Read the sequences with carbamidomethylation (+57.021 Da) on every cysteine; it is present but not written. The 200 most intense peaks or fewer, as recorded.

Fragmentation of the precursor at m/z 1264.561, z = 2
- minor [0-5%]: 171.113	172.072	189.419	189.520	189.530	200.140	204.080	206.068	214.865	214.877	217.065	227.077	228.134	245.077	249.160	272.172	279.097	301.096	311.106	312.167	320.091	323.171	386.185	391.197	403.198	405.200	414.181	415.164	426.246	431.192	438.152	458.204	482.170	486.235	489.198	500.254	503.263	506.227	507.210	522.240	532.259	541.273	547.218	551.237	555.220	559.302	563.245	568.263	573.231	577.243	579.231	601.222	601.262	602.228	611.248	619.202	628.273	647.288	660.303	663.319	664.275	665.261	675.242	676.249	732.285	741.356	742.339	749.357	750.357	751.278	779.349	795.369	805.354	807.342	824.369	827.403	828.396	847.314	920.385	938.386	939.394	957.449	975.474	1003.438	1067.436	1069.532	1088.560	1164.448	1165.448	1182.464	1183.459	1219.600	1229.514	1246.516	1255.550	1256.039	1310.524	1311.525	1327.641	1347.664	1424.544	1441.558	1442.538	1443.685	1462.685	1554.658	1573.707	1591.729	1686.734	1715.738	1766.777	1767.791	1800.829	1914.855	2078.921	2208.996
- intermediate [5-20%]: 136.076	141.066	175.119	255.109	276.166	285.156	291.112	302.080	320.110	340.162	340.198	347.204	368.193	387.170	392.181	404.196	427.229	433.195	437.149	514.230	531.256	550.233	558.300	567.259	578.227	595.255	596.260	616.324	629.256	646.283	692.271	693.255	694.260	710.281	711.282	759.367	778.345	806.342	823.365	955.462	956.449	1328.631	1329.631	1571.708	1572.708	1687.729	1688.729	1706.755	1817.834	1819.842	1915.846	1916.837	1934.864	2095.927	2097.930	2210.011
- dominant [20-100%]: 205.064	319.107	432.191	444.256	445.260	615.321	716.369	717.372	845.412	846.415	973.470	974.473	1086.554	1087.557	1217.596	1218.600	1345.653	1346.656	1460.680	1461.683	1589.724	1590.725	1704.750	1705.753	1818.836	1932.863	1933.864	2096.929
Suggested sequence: M(+15.99)GNLYDIDEDQMLQETGNPATR via the M+1 peak (very strong)
Modifications: oxidation on M1
Formula: C103H163N29O41S2
From protein: Glutamate receptor ionotropic, NMDA 2A (Grin2a, P35436)
Protein positions: 1242-1263
Order taken from the database: M1-G2
Explained peaks:
- 136.076: Y immonium
- 141.066: b2-CH4SO+
- 172.072: GN internal
- 175.119: y1+
- 200.140: NL-CO internal
- 205.064: b2+
- 206.068: b2+ iso1
- 228.134: NL internal
- 245.077: DE internal
- 255.109: b3-CH4SO+
- 276.166: y2+
- 279.097: YD internal
- 285.156: GNL internal
- 291.112: a3+
- 301.096: b3-H2O+
- 302.080: b3-NH3+
- 319.107: b3+
- 320.110: b3+ iso1
- 340.162: GNPA internal
- 347.204: y3+
- 368.193: b4-CH4SO+
- 391.197: NLY internal
- 392.181: LYD internal
- 404.196: a4+
- 405.200: a4+ iso1
- 414.181: b4-H2O+
- 415.164: b4-NH3+
- 426.246: y4-H2O+
- 427.229: y4-NH3+
- 432.191: b4+
- 433.195: b4+ iso1
- 444.256: y4+
- 445.260: y4+ iso1
- 506.227: NLYD internal
- 507.210: YDID internal
- 531.256: b5-CH4SO+
- 532.259: b5-CH4SO+ iso1
- 541.273: y5-NH3+
- 558.300: y5+
- 559.302: y5+ iso1
- 567.259: a5+
- 568.263: a5+ iso1
- 577.243: b5-H2O+
- 578.227: b5-NH3+
- 579.231: b5-NH3+ iso1
- 595.255: b5+
- 596.260: b5+ iso1
- 615.321: y6+
- 616.324: y6+ iso1
- 646.283: b6-CH4SO+
- 647.288: b6-CH4SO+ iso1
- 692.271: b6-H2O+
- 693.255: b6-NH3+
- 694.260: b6-NH3+ iso1
- 710.281: b6+
- 711.282: b6+ iso1
- 716.369: y7+
- 717.372: y7+ iso1
- 759.367: b7-CH4SO+
- 795.369: y14++
- 805.354: b7-H2O+
- 806.342: b7-NH3+
- 807.342: b7-NH3+ iso1
- 823.365: b7+
- 824.369: b7+ iso1
- 827.403: y8-H2O+
- 845.412: y8+
- 846.415: y8+ iso1
- 920.385: b8-H2O+
- 938.386: b8+
- 939.394: b8+ iso1
- 955.462: y9-H2O+
- 956.449: y9-NH3+
- 957.449: y9-NH3+ iso1
- 973.470: y9+
- 974.473: y9+ iso1
- 975.474: y9+ iso2
- 1003.438: b9-CH4SO+
- 1067.436: b9+
- 1069.532: y10-NH3+
- 1086.554: y10+
- 1087.557: y10+ iso1
- 1088.560: y10+ iso2
- 1164.448: b10-H2O+
- 1165.448: b10-H2O+ iso1
- 1182.464: b10+
- 1183.459: b10+ iso1
- 1217.596: y11+
- 1218.600: y11+ iso1
- 1219.600: y11+ iso2
- 1246.516: b11-CH4SO+
- 1255.550: precursor-NH3++
- 1310.524: b11+
- 1311.525: b11+ iso1
- 1327.641: y12-H2O+
- 1328.631: y12-NH3+
- 1329.631: y12-NH3+ iso1
- 1345.653: y12+
- 1346.656: y12+ iso1
- 1347.664: y12+ iso2
- 1424.544: b12-NH3+
- 1441.558: b12+
- 1460.680: y13+
- 1461.683: y13+ iso1
- 1462.685: y13+ iso2
- 1554.658: b13+
- 1571.708: y14-H2O+
- 1572.708: y14-NH3+
- 1573.707: y14-NH3+ iso1
- 1589.724: y14+
- 1590.725: y14+ iso1
- 1591.729: y14+ iso2
- 1686.734: y15-H2O+
- 1687.729: y15-NH3+
- 1688.729: y15-NH3+ iso1
- 1704.750: y15+
- 1705.753: y15+ iso1
- 1706.755: y15+ iso2
- 1817.834: y16+
- 1818.836: y16+ iso1
- 1819.842: y16+ iso2
- 1914.855: y17-H2O+
- 1915.846: y17-NH3+
- 1916.837: y17-NH3+ iso1
- 1932.863: y17+
- 1933.864: y17+ iso1
- 1934.864: y17+ iso2
- 2095.927: y18+
- 2096.929: y18+ iso1
- 2097.930: y18+ iso2
- 2208.996: y19+
- 2210.011: y19+ iso1

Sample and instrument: The origin of the sample is Mus musculus. Recorded for this sample: genotype: PSD95-GFP knock-in, Cre in CaMKII excitatory neurons; neuron type: excitatory; extract: GFP nanobody pull-down of PSD95 complexes. The enzyme used for digestion was trypsin. Instrument used: LTQ. Fragmentation used: HCD.